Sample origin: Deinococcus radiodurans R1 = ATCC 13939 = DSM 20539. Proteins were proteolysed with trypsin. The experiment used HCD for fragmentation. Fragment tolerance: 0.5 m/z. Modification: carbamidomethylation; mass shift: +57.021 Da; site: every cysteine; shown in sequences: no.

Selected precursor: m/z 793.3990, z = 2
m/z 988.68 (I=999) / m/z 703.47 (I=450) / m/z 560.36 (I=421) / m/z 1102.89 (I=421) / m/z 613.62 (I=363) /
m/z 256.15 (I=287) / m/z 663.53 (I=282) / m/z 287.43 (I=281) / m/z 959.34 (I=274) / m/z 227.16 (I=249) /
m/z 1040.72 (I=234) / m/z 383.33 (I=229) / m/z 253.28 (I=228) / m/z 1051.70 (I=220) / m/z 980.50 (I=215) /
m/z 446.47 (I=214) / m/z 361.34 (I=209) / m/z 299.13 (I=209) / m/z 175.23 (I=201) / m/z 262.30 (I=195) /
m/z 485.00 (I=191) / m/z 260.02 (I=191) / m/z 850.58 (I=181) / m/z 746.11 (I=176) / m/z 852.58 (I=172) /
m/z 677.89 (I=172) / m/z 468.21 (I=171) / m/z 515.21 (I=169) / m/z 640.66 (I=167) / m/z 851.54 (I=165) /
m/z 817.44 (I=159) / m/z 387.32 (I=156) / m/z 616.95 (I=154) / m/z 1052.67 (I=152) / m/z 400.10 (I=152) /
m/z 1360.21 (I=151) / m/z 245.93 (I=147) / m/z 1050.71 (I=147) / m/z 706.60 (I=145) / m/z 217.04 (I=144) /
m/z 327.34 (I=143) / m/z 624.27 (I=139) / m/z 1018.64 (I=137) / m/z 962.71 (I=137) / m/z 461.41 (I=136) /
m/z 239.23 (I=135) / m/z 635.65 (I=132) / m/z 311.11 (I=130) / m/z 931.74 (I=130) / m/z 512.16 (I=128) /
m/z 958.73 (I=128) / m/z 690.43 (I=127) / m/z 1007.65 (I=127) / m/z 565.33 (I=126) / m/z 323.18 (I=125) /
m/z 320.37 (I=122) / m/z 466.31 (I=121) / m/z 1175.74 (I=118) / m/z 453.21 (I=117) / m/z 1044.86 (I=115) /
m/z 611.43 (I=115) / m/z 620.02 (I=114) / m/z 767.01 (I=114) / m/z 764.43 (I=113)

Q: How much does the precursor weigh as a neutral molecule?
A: Mass (neutral) 1584.783 Da, computed as (m/z − 1.00728) × 2.

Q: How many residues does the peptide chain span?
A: 16 residues.

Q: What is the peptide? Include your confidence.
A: GVVNDLGDQQGGLASR (99%)

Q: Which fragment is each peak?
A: y1 (175.23) | b3 (256.15) | y2 (262.30) | y4 (446.47) | y9++ (466.31) | b5-NH3 (468.21) | y6 (560.36) | y9 (931.74) | y10 (988.68)

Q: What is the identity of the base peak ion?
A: The peak at m/z 988.68 belongs to y10, i.e. the last 10 residues (GDQQGGLASR), charge 1+.